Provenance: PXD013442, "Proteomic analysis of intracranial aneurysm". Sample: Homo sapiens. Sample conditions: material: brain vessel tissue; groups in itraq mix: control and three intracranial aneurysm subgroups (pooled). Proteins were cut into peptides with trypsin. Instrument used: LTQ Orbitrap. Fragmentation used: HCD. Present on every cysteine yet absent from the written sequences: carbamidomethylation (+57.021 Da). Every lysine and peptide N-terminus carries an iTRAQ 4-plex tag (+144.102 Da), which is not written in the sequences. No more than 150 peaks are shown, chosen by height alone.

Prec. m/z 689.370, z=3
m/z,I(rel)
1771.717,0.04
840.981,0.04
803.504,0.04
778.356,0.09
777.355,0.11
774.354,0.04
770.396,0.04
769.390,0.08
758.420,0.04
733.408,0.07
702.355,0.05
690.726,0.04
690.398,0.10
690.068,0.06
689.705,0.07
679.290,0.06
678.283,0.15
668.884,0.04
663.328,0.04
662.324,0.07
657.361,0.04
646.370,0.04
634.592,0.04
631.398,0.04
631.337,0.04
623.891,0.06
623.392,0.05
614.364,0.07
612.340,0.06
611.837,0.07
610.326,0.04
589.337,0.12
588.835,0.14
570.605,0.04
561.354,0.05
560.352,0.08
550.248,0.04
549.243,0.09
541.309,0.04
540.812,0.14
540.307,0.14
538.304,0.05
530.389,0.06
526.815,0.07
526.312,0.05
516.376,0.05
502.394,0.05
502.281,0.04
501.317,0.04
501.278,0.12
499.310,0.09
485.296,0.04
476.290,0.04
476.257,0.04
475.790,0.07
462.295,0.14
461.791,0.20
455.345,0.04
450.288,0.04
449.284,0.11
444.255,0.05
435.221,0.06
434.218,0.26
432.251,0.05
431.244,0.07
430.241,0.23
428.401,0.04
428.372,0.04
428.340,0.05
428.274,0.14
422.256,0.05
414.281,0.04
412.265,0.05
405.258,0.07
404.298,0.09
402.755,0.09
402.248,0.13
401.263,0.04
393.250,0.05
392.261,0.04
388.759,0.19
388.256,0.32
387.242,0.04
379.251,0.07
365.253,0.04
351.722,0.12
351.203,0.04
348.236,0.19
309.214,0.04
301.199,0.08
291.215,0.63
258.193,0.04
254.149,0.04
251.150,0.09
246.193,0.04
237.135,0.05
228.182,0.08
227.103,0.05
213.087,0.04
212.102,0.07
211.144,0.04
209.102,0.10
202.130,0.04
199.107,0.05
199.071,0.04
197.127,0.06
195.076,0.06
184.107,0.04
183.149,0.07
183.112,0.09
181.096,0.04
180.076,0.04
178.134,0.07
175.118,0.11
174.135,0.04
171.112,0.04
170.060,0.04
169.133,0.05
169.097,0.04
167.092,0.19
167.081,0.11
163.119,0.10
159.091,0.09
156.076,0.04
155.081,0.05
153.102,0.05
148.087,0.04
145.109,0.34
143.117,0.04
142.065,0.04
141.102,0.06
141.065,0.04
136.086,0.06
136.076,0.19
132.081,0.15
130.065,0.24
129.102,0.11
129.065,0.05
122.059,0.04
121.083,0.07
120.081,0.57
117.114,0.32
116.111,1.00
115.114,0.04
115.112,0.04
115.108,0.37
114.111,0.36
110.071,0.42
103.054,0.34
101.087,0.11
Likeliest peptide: LKSWFEPLVEDMQR
Reliability: 99%
Runners-up: none
Modifications: only the fixed ones | Elemental formula: C89[13C]6H148N22[15N]2O25S | Calculated mass: 2065.0910 Da | Share of listed intensity explained: 37% | Backbone bonds with an ion: 12 of 13 | Source protein: Apolipoprotein E (APOE, P02649) | Location: 279-292 | Taxon: Homo sapiens | Observed mass: 2065.088 Da
Marked peaks: 114.111 reporter | 115.108 reporter | 115.112 reporter | 115.114 reporter | 116.111 reporter | 117.114 reporter | 120.081 imm F | 121.083 imm F isotope | 145.109 tag ion | 159.091 imm W | 175.118 y1 | 209.102 y3-NH3 2+ | 258.193 b1 | 309.214 b3 2+ | 393.250 b4-H2O 2+ | 402.248 b4 2+ | 434.218 y3 | 435.221 y3 isotope | 475.790 b5 2+ | 476.290 b5 2+ isotope | 502.394 a2 | 530.389 b2 | 540.307 b6 2+ | 540.812 b6 2+ isotope | 541.309 b6 2+ 2nd isotope | 549.243 y4 | 550.248 y4 isotope | 588.835 b7 2+ | 589.337 b7 2+ isotope | 678.283 y5 | 679.290 y5 isotope | 777.355 y6 | 778.356 y6 isotope | 803.504 b4